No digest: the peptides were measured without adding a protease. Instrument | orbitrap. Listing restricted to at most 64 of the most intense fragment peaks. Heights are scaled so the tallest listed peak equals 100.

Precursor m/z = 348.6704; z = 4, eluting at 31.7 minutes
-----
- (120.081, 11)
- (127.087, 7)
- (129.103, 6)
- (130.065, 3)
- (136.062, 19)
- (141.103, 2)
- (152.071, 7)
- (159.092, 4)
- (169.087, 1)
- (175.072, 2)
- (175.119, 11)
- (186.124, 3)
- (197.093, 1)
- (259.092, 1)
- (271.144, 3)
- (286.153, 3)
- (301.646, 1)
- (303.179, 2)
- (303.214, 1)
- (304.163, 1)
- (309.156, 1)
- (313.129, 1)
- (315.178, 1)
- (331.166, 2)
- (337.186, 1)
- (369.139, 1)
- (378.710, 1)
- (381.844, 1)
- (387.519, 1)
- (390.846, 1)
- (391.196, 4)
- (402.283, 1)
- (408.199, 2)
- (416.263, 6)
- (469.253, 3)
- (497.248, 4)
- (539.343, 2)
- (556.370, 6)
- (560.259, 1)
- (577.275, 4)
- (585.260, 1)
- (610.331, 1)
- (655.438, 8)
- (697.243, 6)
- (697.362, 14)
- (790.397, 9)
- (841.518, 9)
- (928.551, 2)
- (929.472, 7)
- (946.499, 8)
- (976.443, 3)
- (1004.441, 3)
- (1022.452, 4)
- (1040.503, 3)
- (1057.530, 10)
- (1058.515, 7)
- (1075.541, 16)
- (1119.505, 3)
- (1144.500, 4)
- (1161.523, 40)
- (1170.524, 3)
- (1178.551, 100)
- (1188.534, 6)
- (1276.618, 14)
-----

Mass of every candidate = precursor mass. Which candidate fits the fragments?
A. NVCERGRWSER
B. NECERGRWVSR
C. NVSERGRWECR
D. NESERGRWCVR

Answer: A

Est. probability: 99%
What each peak is: 175.119 (y1+); 304.163 (y2+); 391.196 (y3+); 577.275 (y4+); 790.397 (y6+); 946.499 (y7+); 1075.541 (y8+); 1178.551 (y9+); 408.199 (b7++); 286.153 (y2-H2O+); 929.472 (y7-NH3+); 1057.530 (y8-H2O+); 1058.515 (y8-NH3+); 1161.523 (y9-NH3+); 197.093 (b2-NH3+); 186.124 (a2+); 159.092 (imm(W))